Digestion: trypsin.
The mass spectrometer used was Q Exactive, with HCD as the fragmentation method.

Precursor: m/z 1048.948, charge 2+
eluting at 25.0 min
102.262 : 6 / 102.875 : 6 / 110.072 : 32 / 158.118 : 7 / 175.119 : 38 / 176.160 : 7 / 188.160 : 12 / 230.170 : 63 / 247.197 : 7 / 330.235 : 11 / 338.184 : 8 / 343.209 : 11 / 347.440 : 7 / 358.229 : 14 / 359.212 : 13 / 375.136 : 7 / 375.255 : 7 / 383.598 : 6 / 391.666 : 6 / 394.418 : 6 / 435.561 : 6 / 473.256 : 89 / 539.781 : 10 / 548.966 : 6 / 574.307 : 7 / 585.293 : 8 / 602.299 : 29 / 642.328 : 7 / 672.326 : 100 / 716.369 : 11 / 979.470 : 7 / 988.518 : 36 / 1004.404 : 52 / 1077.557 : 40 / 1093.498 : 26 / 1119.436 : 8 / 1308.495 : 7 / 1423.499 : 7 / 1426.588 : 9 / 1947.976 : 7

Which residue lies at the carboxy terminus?
Residue: arginine (R).

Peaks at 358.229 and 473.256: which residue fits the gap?
A residue mass of 115.027, that of aspartate (D), matches the observed gap of 115.027.

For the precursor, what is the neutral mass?
2095.881 Da; that is (m/z − 1.00728) times 2.

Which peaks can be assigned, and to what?
y(1) +R at 175.119; y(4) +HLC[Carbamidomethyl] at 585.293; y(5) +S at 672.326; y(8) +GC[Carbamidomethyl]D at 1004.404; y(9) +D at 1119.436; b(1) +[TMT6plex]-Q at 358.229; b(2) +D at 473.256; b(3) +E at 602.299; b(7) at 1093.498; a(1) at 330.235; a(3) at 574.307; SHL internal at 338.184; immonium H at 110.072; intact tag at 230.170

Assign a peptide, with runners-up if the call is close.
[TMT6plex]-QDETFQDGC[Carbamidomethyl]DSHLC[Carbamidomethyl]R (strong, 90%)

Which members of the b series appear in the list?
b1, b2, b3 and b7.